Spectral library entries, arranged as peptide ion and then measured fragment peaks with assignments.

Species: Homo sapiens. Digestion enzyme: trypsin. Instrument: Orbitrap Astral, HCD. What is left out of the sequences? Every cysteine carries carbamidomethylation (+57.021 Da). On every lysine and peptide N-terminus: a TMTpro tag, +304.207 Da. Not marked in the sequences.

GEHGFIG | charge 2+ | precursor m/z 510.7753
1) 110.071/24 imm. H
2) 120.081/10 imm. F
3) 175.118/4
4) 177.101/3 int GF-CO
5) 189.123/5 y2
6) 195.088/1 int HG
7) 205.096/2 int GF
8) 230.171/1
9) 233.165/4 int FI-CO
10) 261.160/1 int FI
11) 291.668/4
12) 300.674/20
13) 305.213/2 intact tag
14) 305.665/3
15) 314.672/75
16) 329.185/9
17) 334.175/1 b4-H2O^2
18) 342.680/1
19) 343.182/100 b4^2
20) 362.235/4 b1
21) 402.719/39
22) 407.714/1 b5-H2O^2
23) 416.716/9 b5^2
24) 454.210/1
25) 463.281/3 a2
26) 491.278/28 b2
27) 589.316/2
28) 600.341/2 a3
29) 628.337/4 b3
30) 672.286/1
31) 685.358/7 b4
32) 687.366/2
33) 804.432/2 a5
34) 832.427/2 b5
Confidence in the match: 90%

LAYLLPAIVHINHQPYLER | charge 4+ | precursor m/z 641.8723
1) 110.071/14 imm. H
2) 112.087/12 imm. R-NH3
3) 120.080/6
4) 136.076/33 imm. Y
5) 159.114/12
6) 169.097/23
7) 175.118/6 y1
8) 182.193/7
9) 185.164/7
10) 202.084/6
11) 205.128/7
12) 220.106/6
13) 223.155/18
14) 234.188/11
15) 249.097/6
16) 261.158/7
17) 265.130/8
18) 277.683/14
19) 281.197/10
20) 282.180/26 int LPA
21) 298.103/6
22) 304.161/11 y2
23) 307.660/9
24) 383.201/6
25) 390.303/26 a1
26) 394.708/8 y6-NH3^2
27) 398.238/13
28) 418.299/37 b1
29) 434.254/13
30) 440.277/16
31) 443.251/6
32) 451.323/17
33) 489.340/47 b2
34) 490.337/15
35) 491.781/23
36) 503.248/8 int PYLE
37) 511.823/15
38) 518.307/8 int PAIVH
39) 538.358/11
40) 554.301/20
41) 554.335/6
42) 563.359/12
43) 624.413/14 a3
44) 630.632/27
45) 632.403/14
46) 648.317/7
47) 651.392/10
48) 652.397/64 b3
49) 653.840/38 y10^2
50) 656.550/19
51) 658.971/10
52) 673.424/11
53) 677.360/62 y5
54) 678.449/10
55) 681.369/35
56) 695.862/25
57) 703.366/27 y11^2
58) 712.931/12
59) 714.331/7
60) 719.315/9
61) 729.377/8
62) 739.931/15
63) 745.439/10
64) 749.474/12
65) 751.360/24
66) 752.912/26
67) 760.709/21
68) 765.482/100 b4
69) 774.381/6
70) 777.906/16
71) 788.899/14
72) 791.446/7
73) 795.427/17 y13^2
74) 808.266/7
75) 816.929/24
76) 821.499/9
77) 843.959/74 y14^2
78) 848.486/7
79) 849.511/12
80) 861.983/31
81) 868.489/20
82) 876.012/31
83) 939.497/18
84) 942.473/6 y7
85) 945.507/33
86) 945.718/29
87) 952.949/11
88) 965.538/11
89) 975.523/10
90) 984.529/7
91) 1056.523/23 y8
92) 1169.608/41 y9
93) 1170.591/10
94) 1195.638/21
95) 1215.700/6
96) 1225.626/6
97) 1289.648/9 y10-NH3
98) 1301.575/8
99) 1306.680/9 y10
100) 1761.974/15
Confidence in the match: 99%

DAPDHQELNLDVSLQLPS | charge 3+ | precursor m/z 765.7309
1) 110.071/31 imm. H
2) 120.080/40
3) 136.075/22
4) 159.079/13
5) 175.118/9
6) 203.102/100 y2
7) 230.169/14
8) 240.101/9
9) 305.213/21 intact tag
10) 323.224/23
11) 353.191/15
12) 368.144/9
13) 379.085/12
14) 420.242/30 b1
15) 427.178/11
16) 438.216/11
17) 451.319/23
18) 452.285/10 int LQLP
19) 470.741/9
20) 484.740/33 b6^2
21) 491.277/17 b2
22) 497.760/13
23) 502.607/21
24) 506.616/10
25) 522.355/17
26) 523.229/11
27) 540.758/10 b7-NH3^2
28) 548.756/11
29) 549.262/15 b7^2
30) 562.564/13
31) 574.967/12
32) 586.769/16
33) 588.333/9 b3
34) 597.297/13 b8-NH3^2
35) 598.289/10
36) 605.804/13 b8^2
37) 607.343/24
38) 649.326/13
39) 658.862/10
40) 662.824/36 b9^2
41) 689.363/9
42) 701.485/18
43) 701.943/11
44) 702.497/16
45) 703.370/10
46) 711.839/15
47) 719.368/26 b10^2
48) 719.865/34 b10^2 iso1
49) 726.692/10
50) 733.940/13
51) 737.095/11
52) 745.878/11
53) 767.868/13 b11-H2O^2
54) 768.365/26 b11-NH3^2
55) 770.950/10
56) 776.879/75 b11^2
57) 777.050/38
58) 785.409/9
59) 788.650/27
60) 797.458/12
61) 819.468/12
62) 826.418/9 b12^2
63) 829.966/10
64) 830.512/15
65) 838.445/10
66) 845.647/9
67) 852.407/17
68) 860.044/19
69) 861.226/23
70) 861.421/33 b13-NH3^2
71) 866.831/12
72) 869.111/11
73) 869.947/13
74) 880.799/23
75) 889.445/9
76) 891.441/17
77) 936.695/29
78) 945.523/10
79) 945.627/9
80) 946.613/11
81) 978.432/11
82) 981.490/9 b15-H2O^2
83) 983.100/10
84) 990.496/27 b15^2
85) 1001.577/11
86) 1012.063/9
87) 1045.898/11
88) 1046.540/30
89) 1057.734/11
90) 1060.004/16
91) 1111.803/15
92) 1134.123/12
93) 1151.068/12
94) 1157.759/34
95) 1200.133/15
96) 1239.120/12
97) 1322.204/12
98) 1324.667/16
99) 1340.628/19
100) 1341.645/20
Confidence in the match: 99%